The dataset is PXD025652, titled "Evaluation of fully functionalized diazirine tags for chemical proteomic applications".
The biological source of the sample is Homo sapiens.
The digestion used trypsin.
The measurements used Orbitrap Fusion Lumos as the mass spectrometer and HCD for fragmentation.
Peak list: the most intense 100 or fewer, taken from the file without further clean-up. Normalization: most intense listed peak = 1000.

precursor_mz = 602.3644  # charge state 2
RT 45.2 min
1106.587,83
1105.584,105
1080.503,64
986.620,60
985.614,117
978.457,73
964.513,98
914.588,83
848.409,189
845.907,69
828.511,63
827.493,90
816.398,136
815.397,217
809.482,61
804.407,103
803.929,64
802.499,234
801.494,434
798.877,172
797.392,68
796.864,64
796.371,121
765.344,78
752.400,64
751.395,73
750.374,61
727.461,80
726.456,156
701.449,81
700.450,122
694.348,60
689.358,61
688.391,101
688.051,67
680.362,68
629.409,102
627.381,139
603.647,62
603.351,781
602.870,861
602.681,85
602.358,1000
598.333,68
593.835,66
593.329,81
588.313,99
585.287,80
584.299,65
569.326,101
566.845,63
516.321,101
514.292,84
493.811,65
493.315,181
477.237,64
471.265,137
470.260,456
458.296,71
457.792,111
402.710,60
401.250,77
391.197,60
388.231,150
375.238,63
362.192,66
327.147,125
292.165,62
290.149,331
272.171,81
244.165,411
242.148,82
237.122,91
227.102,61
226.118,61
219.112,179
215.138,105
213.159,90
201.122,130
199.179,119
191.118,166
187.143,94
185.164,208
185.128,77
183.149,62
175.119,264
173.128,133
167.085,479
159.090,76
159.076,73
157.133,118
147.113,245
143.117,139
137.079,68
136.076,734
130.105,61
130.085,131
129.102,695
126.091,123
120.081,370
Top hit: AFAITAIKGVGR, 0.99
Chemical formula: C55H94N16O14
Intensity explained: 22%
Bond coverage: 9 of 11
Protein's organism: Homo sapiens
Measured neutral mass: 1202.714 Da
Order not shown by the fragments: G9-G11
Peak assignments: 120.081 is imm. F, 175.119 is y1, 191.118 is a2, 219.112 is b2, 290.149 is b3, 388.231 is y4, 401.250 is y8^2, 457.792 is y9^2, 458.296 is y9^2 iso1, 493.315 is y10^2, 493.811 is y10^2 iso1, 516.321 is y5, 566.845 is y11^2, 629.409 is y6, 700.450 is y7, 701.449 is y7 iso1, 801.494 is y8, 802.499 is y8 iso1, 914.588 is y9, 985.614 is y10, 986.620 is y10 iso1